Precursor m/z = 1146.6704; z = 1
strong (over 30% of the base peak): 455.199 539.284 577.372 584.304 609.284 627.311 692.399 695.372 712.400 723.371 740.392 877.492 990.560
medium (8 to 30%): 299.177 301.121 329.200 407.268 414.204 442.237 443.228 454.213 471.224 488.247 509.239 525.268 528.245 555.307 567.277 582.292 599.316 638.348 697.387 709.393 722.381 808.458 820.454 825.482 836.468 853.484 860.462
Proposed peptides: {"GVIGQDGLLFK": "99%"}
Calculated monoisotopic mass: 1145.6445 Da
Precursor error: +16.3 ppm
Matched intensity: 62%
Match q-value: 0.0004
Protein: Exosome complex component RRP40 (EXOSC3, Q9NQT5)
Position in protein: 191-201
Organism: Homo sapiens
Stretches of unproven order: G1-V2, F10-K11
Identified fragments: 407.27 [y3 +LFK]; 577.37 [y5 +GL]; 692.40 [y6 +D]; 820.45 [y7 +Q]; 877.49 [y8 +G]; 990.56 [y9 +I]; 627.31 [b7]; 740.39 [b8 +L]; 853.48 [b9 +L]; 860.46 [y8-NH3]; 609.28 [b7-H2O]; 722.38 [b8-H2O]; 723.37 [b8-NH3]; 836.47 [b9-NH3]; 599.32 [a7]; 712.40 [a8]; 825.48 [a9]; 299.18 [internal IGQ]; 414.20 [internal IGQD]

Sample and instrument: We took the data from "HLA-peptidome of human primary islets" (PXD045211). The sample material stems from Homo sapiens. The study asks how interferon-alpha changes the HLA class I peptide repertoire presented by pancreatic beta cells, relevant to type 1 diabetes. This dataset holds the validation arm: HLA-I-bound peptides eluted from untreated primary human islet preparations from two non-diabetic donors, each injected twice. Recorded for this sample: material: pancreatic islets; clinical group: non-diabetic donor; treatment: none (untreated); extract: HLA class I-bound peptides (W6/32 immunoprecipitation). Which protease was used? None; the peptides were measured undigested. Instrument: timsTOF SCP.